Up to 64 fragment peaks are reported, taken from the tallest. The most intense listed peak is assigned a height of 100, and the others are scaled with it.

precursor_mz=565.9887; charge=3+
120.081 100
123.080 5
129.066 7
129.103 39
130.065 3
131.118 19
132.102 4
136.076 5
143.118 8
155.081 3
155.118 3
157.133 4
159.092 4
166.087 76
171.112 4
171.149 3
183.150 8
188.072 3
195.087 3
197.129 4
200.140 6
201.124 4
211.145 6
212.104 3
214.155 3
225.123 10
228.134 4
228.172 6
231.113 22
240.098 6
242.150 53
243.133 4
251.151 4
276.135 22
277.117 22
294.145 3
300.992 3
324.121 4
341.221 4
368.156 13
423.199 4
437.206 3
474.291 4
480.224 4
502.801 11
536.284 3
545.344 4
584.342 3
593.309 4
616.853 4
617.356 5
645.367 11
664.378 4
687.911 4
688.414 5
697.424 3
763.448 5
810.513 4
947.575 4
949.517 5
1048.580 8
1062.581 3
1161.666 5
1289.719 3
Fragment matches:
imm. F 120.081
internal GI-CO 143.118
y1 166.087
internal GI 171.112
internal HG 195.087
internal QV-CO 200.140
a2 214.155
b2-NH3 225.123
internal QV 228.134
internal VK 228.172
b2 242.150
internal LH 251.151
y2-H2O 276.135
y2-NH3 277.117
y2 294.145
b3 341.221
internal HGID 423.199
b8++ 474.291
b9++ 502.801
b5 584.342
b11++ 616.853
b11++ isotope 617.356
b12++ 645.367
b6 697.424
b7 810.513
b8 947.575
b12 1289.719
Peptide matches:
  IQVKDILHGIDGIQF (prob. 0.99)
PTMs: none | Calculated mass: 1694.9356 Da | Matched intensity: 62% | Bond coverage: 11 of 14 | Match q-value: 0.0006 | Source protein: PhoH-like protein (ybeZ, A0A0K2GJL4) | Precursor neutral mass: 1694.944 Da

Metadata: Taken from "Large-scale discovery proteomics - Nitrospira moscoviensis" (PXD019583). The biological material was derived from Nitrospira moscoviensis. Conditions of this sample: strain: M-1; genome: NZ_CP011801.1; material: cells; medium: NOB mineral salts medium with nitrite; setting: membrane bioreactor, steady state; extract: membrane protein fraction (DDM solubilised). Enzyme: chymotrypsin. These spectra were measured on Q Exactive.